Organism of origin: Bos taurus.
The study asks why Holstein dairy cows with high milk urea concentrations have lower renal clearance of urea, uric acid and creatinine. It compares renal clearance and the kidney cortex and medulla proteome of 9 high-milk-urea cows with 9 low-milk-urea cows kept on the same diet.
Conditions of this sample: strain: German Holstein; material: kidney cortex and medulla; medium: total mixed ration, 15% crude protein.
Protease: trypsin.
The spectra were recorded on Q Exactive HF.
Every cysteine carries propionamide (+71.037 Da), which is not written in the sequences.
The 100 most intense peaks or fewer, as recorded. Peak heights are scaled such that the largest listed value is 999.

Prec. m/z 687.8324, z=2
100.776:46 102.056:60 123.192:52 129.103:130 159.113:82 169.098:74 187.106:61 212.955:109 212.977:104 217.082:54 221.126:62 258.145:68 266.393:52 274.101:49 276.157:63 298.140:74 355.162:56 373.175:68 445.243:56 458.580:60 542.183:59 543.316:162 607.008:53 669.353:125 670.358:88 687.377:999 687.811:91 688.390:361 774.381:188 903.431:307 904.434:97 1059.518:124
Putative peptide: VSEGVEGCPAVEK, probability 99%
PTMs: only the fixed ones; Elemental formula: C57H95N15O22S; Calculated monoisotopic mass: 1373.6497 Da; Precursor error: +0.4 ppm; Share of listed intensity explained: 41%; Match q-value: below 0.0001; Protein match: Chloride channel CLIC-like protein 1 (CLCC1, Q1LZF8); Measured neutral mass: 1373.650 Da; Order taken from the database: V1-S2, G7-C8, P9-V11, E12-K13
Ions assigned: immonium E (102.056); y1-18 (129.103); a2 (159.113); b2-18 (169.098); b2 (187.106); SE internal (217.082); y2-18 (258.145); y2 (276.157); b3-18 (298.140); b4-18 (355.162); b4 (373.175); y5 (543.316); y7 (774.381); y8 (903.431); y8 M+1 (904.434); y10 (1059.518)